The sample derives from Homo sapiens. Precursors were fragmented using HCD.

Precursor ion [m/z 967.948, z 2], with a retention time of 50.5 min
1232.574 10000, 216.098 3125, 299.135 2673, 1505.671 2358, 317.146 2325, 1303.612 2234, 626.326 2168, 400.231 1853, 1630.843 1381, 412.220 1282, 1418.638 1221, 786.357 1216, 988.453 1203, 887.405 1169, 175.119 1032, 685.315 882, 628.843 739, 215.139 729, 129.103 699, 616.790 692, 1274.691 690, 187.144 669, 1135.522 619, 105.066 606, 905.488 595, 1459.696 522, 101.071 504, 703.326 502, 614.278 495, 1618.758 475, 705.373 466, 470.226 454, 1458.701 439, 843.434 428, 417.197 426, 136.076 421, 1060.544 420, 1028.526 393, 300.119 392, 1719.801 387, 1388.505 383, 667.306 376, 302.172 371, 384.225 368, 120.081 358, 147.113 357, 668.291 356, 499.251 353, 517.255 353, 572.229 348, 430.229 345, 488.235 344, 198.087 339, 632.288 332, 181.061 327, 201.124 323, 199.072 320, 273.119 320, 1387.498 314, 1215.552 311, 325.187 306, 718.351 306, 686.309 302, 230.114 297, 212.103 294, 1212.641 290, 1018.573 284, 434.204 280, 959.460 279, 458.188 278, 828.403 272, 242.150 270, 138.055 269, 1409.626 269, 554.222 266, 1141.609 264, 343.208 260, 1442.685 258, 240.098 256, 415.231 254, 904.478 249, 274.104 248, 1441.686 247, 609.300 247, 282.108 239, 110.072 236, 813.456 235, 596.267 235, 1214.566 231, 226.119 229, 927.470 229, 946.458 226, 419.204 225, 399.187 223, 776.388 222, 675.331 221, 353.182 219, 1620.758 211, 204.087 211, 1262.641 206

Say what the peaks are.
{"y11": 1232.574, "b2": 216.098, "b3-H2O": 299.135, "y14": 1505.671, "b3": 317.146, "y12": 1303.612, "y6": 626.326, "y4": 400.231, "b4-H2O": 412.220, "y13": 1418.638, "y7": 786.357, "y9": 988.453, "y8": 887.405, "y1": 175.119, "b7-H2O": 685.315, "int. TL": 215.139, "y11++": 616.790, "int. TL-CO": 187.144, "y10": 1135.522, "Imm-Q": 101.071, "b7": 703.326, "b6-H2O": 614.278, "y15": 1618.758, "int. TLSD": 417.197, "b3-NH3": 300.119, "y16": 1719.801, "int. TLS": 302.172, "Imm-F": 120.081, "b5-H2O": 499.251, "b4": 430.229, "b2-H2O": 198.087, "b6": 632.288, "int. LS": 201.124, "b2-NH3": 199.072, "y11-NH3": 1215.552, "int. QT": 230.114, "int. QT-H2O": 212.103, "y3": 343.208, "int. SDA": 274.104, "y6-NH3": 609.300, "y11-H2O": 1214.566, "int. GPA": 226.119, "a7": 675.331}

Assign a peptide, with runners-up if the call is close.
SQTLSDAPFTTC[Carbamidomethyl]PEGPAR (firm)

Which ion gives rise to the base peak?
The peak at m/z 1232.574 is y11: the last 11 residues (PFTTCPEGPAR), charge 1+.

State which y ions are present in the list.
y1, y3, y4, y6, y7, y8, y9, y10, y11, y12, y13, y14, y15 and y16.